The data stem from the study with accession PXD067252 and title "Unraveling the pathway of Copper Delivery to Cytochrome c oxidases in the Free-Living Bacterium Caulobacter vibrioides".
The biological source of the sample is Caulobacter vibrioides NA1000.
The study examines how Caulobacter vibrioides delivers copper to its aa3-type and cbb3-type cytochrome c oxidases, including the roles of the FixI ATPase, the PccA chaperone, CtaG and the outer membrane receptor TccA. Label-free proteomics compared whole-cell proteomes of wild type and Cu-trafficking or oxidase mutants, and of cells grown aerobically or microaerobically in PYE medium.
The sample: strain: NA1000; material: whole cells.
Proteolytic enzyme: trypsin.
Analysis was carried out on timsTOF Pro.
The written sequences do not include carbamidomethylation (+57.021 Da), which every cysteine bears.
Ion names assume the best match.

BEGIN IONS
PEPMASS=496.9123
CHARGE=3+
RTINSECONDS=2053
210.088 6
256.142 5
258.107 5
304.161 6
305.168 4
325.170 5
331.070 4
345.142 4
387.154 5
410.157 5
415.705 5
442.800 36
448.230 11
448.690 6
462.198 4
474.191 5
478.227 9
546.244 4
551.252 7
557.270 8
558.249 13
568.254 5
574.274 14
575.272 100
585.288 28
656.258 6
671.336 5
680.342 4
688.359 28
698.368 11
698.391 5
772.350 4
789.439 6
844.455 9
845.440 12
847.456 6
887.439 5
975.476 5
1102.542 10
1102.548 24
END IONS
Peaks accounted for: y(3) (448.230); y(4) (585.288); y(5) (698.368); y(6) (845.440); y(9) (1102.542)
Top candidate: VSAEGAEFIHWSR
ID confidence: 90%
Close rivals: none close
Chemical formula: C67H97N19O20
Calculated mass: 1487.7157 Da
Precursor error: -0.4 ppm
Bond coverage: 5 of 12
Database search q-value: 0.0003
Source protein: TolB protein (CCNA_00115, A0A0H3C2S9)
Organism: Caulobacter vibrioides